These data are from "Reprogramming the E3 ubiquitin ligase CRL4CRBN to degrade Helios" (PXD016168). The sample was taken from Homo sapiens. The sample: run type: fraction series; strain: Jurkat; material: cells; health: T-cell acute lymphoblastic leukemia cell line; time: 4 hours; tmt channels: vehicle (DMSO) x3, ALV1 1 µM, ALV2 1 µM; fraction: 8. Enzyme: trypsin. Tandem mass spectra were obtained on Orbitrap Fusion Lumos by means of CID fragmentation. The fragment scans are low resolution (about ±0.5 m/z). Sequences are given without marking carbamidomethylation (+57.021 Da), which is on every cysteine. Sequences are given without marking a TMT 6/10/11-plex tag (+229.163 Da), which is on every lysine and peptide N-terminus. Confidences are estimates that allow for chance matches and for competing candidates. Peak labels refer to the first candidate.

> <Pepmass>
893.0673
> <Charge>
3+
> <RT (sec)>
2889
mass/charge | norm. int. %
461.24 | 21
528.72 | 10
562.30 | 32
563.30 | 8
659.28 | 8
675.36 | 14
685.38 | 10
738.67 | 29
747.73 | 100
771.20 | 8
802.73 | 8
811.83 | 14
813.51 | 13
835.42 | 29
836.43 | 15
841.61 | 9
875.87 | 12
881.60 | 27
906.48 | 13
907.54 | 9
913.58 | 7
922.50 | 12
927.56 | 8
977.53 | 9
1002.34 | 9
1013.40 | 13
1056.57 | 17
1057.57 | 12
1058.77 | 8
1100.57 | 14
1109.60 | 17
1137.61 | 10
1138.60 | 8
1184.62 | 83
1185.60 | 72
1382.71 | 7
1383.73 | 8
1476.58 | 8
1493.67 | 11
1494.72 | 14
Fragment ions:
461.24 y4+
562.30 y5+ +T
675.36 y6+ +I
835.42 y7+ +C
906.48 y8+ +A
977.53 y9+ +A
1493.67 y14+
747.73 y14++
811.83 y15++ +Q
875.87 y16++ +E
685.38 b3+ +YYE
813.51 b4+ +Q
927.56 b5+ +N
1056.57 b6+ +E
1184.62 b7+ +Q
1382.71 b9+ +PT
771.20 b11++ +GT
1002.34 b15++
1137.61 y10+ or b18++
563.30 y5+ iso1
836.43 y7+ iso1
907.54 y8+ iso1
1057.57 b6+ iso1
1185.60 b7+ iso1
Proposed peptides:
1. YYEQNEQPTGTCAACITGDNR | firm
Modifications: only the fixed ones
Chemical formula: C107[13C]4H170N31[15N]O41S2
Mass error: +2.0 ppm
Share of listed intensity explained: 73%
Bonds covered: 13 of 20
Species: Homo sapiens
Termini: one end was not made by the enzyme
Order taken from the database: Y1-E3, P8-T9, G10-T11, G18-R21